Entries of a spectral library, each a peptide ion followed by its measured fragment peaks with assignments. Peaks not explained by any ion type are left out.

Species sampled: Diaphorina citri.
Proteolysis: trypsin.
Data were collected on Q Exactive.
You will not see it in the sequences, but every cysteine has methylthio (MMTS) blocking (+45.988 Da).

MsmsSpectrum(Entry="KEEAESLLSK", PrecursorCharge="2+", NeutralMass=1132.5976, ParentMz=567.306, peak_list=[(84.04, 0.16, "imm. E-H2O"), (84.08, 0.85, "imm. K-NH3"), (86.10, 0.46, "imm. L/I"), (101.11, 0.07, "a1"), (102.06, 0.12, "imm. E"), (129.10, 1.00, "y1-H2O"), (130.09, 0.13, "y1-NH3"), (147.11, 0.25, "y1"), (216.13, 0.03, "y2-H2O"), (217.12, 0.04, "y2-NH3"), (234.14, 0.19, "y2"), (240.14, 0.09, "b2-H2O"), (241.12, 0.06, "b2-NH3"), (258.15, 0.04, "b2"), (347.23, 0.04, "y3"), (558.79, 0.08, "prec-NH3++"), (747.42, 0.07, "y7"), (787.39, 0.06, "b7"), (876.46, 0.09, "y8"), (1005.51, 0.09, "y9")])
Estimated confidence: 0.99